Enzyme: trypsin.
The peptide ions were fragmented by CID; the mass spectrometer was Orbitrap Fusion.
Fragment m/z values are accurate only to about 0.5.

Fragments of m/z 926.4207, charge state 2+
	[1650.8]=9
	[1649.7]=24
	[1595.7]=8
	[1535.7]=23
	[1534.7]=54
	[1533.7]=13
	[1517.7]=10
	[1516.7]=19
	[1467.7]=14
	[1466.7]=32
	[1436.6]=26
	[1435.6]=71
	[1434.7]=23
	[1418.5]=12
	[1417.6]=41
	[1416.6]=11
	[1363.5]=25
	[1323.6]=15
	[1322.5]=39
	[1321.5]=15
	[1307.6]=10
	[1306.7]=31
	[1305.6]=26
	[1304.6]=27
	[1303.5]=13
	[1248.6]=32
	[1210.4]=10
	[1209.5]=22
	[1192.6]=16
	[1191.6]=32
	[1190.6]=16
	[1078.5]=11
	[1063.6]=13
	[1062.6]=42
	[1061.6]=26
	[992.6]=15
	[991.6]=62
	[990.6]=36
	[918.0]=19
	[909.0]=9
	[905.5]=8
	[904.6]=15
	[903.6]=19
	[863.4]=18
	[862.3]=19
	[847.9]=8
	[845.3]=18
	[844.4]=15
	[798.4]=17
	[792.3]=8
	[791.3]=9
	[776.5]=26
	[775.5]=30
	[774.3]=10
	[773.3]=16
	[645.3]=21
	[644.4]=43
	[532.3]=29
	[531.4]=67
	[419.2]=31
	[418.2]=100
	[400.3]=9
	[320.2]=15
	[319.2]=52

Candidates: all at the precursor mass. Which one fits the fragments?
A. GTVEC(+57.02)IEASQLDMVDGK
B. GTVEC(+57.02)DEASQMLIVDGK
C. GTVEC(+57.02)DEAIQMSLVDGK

GTVEC(+57.02)DEASQMLIVDGK (B).

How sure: 0.99
Fragment matches:
319.2 y3
400.3 y4-H2O
418.2 y4
419.2 y4 isotope
531.4 y5
532.3 y5 isotope
644.4 y6
645.3 y6 isotope
773.3 b7-H2O
774.3 b7-H2O isotope
775.5 y7
791.3 b7
844.4 b8-H2O
862.3 b8
903.6 y8
990.6 y9
1061.6 y10
1190.6 y11
1304.6 b12-NH3
1321.5 b12
1416.6 b13-H2O
1417.6 b13-NH3
1418.5 b13-NH3 isotope
1434.7 b13
1516.7 b14-NH3
1517.7 b14-NH3 isotope
1533.7 b14